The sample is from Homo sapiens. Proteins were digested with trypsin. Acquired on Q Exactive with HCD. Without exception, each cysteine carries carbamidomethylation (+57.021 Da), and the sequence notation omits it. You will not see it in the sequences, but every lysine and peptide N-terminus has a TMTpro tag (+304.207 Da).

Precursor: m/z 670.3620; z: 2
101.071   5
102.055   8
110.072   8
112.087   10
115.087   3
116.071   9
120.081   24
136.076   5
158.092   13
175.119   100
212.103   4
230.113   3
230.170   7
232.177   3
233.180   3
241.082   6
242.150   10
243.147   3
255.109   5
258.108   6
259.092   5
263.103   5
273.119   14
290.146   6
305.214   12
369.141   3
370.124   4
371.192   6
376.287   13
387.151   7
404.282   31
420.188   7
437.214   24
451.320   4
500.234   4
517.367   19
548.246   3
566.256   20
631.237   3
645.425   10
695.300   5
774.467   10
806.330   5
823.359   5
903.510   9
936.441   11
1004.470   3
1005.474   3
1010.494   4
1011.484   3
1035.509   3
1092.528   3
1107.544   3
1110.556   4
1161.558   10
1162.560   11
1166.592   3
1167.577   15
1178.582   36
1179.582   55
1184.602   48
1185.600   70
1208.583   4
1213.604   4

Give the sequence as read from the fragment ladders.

The precursor, m/z 670.3620 with charge state 2+, has neutral mass 1338.709 Da.

y-ion ladder, read starting at the C-terminus, from H2O plus a proton (19.018):
y1 175.119: +156.101 = R
y2 290.146: +115.027 = D
y3 437.214: +147.068 = F
y4 566.256: +129.042 = E
y5 695.300: +129.044 = E
y6 823.359: +128.059 = Q
y7 936.441: +113.082 = L/I
Delta mass, final y ion to intact peptide (MH+): 403.28 = V with the terminal +304.21

b series, read from the N-terminus, beginning at a proton (1.007):
b1 404.282: +403.275 = V with the terminal +304.21
b2 517.367: +113.085 = L/I
b3 645.425: +128.058 = Q
b4 774.467: +129.042 = E
b5 903.510: +129.043 = E
Last b -> MH+ - H2O (whole peptide): 418.20 = a gap (residues unknown)

Record: peptide VIQEEFDR, matched; mass 1338.710 Da, calculated. The mass differences alone cannot distinguish L from I.

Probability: 0.95
Close rivals: VLQEEFDR (0.05)
Ion assignments (best match): immonium Q = 101.07, immonium E = 102.06, immonium R-NH3 = 112.09, immonium F = 120.08, y1-NH3 = 158.09, y1 = 175.12, QE-CO internal = 230.11, EE-H2O internal = 241.08, IQ internal = 242.15, QE internal = 258.11, EE internal = 259.09, FD internal = 263.10, y2-NH3 = 273.12, y2 = 290.15, tag ion = 305.21, QEE-H2O internal = 369.14, IQE internal = 371.19, a1 = 376.29, QEE internal = 387.15, b1 = 404.28, y3-NH3 = 420.19, y3 = 437.21, IQEE internal = 500.23, b2 = 517.37, y4-H2O = 548.25, y4 = 566.26, b3 = 645.43, y5 = 695.30, b4 = 774.47, y6-NH3 = 806.33, y6 = 823.36, b5 = 903.51, y7 = 936.44